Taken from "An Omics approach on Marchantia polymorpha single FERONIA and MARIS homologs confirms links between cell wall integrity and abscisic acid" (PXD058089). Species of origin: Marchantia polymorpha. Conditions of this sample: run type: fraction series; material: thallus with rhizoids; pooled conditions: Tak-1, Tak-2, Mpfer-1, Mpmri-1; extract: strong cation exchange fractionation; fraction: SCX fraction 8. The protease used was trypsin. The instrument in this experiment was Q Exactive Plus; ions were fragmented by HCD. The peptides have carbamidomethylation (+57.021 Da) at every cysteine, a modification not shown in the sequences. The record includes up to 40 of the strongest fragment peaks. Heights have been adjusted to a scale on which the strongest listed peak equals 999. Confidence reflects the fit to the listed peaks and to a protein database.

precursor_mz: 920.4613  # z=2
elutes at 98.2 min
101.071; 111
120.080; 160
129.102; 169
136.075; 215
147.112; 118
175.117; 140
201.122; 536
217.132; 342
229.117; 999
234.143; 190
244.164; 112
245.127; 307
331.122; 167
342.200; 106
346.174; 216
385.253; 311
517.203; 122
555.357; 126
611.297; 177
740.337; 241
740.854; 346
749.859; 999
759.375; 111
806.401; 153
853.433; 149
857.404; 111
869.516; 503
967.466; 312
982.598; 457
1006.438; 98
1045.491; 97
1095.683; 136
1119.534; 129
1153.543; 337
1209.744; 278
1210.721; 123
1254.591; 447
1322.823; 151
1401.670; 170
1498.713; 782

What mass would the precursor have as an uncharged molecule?
Neutral mass = 2 × (m/z − 1.00728) = 1838.908 Da.

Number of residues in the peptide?
It has 15 residues.

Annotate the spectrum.
- 147.112: y1
- 234.143: y2
- 611.297: y5
- 740.337: y6
- 967.466: y8
- 1153.543: y9
- 1254.591: y10
- 1401.670: y11
- 1498.713: y12
- 749.859: y12++
- 806.401: y13++
- 229.117: b2
- 342.200: b3
- 129.102: y1-H2O
- 740.854: y12-H2O++
- 201.122: a2
- 217.132: int. PF-CO
- 245.127: int. PF
- 346.174: int. PFT
- 759.375: int. PFTWNI
- 120.080: immonium F

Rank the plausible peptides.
{"DLLPFTWNIETFESK": 0.99}

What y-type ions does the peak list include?
y1, y2, y5, y6, y8, y9, y10, y11, y12 and y13.

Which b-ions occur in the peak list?
b2 and b3.

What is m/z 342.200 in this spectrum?
Ion b3 is the peak at m/z 342.200: the first 3 residues (DLL), charge 1+.